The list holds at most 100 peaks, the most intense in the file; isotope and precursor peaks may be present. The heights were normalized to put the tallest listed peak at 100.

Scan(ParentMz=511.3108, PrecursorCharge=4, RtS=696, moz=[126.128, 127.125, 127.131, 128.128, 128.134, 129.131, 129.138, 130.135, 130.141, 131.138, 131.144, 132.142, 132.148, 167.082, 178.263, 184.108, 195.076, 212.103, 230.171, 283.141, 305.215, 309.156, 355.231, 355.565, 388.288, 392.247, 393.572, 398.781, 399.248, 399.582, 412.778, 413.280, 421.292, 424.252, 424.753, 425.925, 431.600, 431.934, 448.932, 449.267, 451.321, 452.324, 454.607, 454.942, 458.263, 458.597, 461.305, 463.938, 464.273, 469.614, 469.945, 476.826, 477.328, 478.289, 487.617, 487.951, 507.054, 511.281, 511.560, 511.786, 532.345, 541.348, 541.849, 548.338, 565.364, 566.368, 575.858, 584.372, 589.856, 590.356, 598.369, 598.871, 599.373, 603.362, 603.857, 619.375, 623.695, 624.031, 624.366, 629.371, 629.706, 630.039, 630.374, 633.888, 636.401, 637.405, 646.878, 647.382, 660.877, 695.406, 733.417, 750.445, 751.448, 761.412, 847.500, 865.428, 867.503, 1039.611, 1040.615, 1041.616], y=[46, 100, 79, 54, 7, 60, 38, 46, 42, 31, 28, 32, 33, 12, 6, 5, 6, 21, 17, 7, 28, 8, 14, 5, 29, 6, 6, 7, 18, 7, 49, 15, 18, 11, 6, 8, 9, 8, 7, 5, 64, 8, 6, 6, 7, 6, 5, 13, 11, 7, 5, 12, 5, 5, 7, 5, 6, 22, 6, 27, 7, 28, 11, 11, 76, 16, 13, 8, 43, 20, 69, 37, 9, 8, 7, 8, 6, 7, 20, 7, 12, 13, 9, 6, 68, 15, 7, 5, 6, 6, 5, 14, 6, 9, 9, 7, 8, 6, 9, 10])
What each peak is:
126.128: reporter
127.125: reporter
127.131: reporter
128.128: reporter
128.134: reporter
129.131: reporter
129.138: reporter
130.135: reporter
130.141: reporter
131.138: reporter
131.144: reporter
132.142: reporter
132.148: reporter
184.108: internal NP-CO
212.103: internal NP
283.141: internal PNA
305.215: tag ion
399.248: b5+++
399.582: b5+++ M+1
424.252: y5++
424.753: y5++ M+1
431.600: b6+++
431.934: b6+++ M+1
451.321: y1+
452.324: y1+ M+1
469.614: b7+++
469.945: b7+++ M+1
476.826: b3++
477.328: b3++ M+1
507.054: parent-NH3++++
532.345: b4-H2O++
541.348: b4++
541.849: b4++ M+1
548.338: y2-NH3+
565.364: y2+
566.368: y2+ M+1
589.856: b5-NH3++
590.356: b5-NH3++ M+1
598.369: b5++
598.871: b5++ M+1
599.373: b5++ M+2
619.375: y3-NH3+
636.401: y3+
637.405: y3+ M+1
695.406: b7-NH3++
733.417: y4-NH3+
750.445: y4+
751.448: y4+ M+1
847.500: y5+
Assignment: SK(+304.21)K(+304.21)ENPNANK(+304.21), probability 98%
Modified residues: a TMTpro tag on K2, a TMTpro tag on K3 and a TMTpro tag on K10
Precursor error: +1.9 ppm
Explained intensity: 71%
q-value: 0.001
From protein: Myosin-6 (Myh6, Q02566)
Observed mass: 2041.214 Da

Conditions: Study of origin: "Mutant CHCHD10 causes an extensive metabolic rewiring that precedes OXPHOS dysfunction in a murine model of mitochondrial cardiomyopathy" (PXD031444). Species of origin: Mus musculus. The sample: material: heart. The protease used was trypsin. The mass spectrometer used was Orbitrap Fusion Lumos, with HCD as the fragmentation method.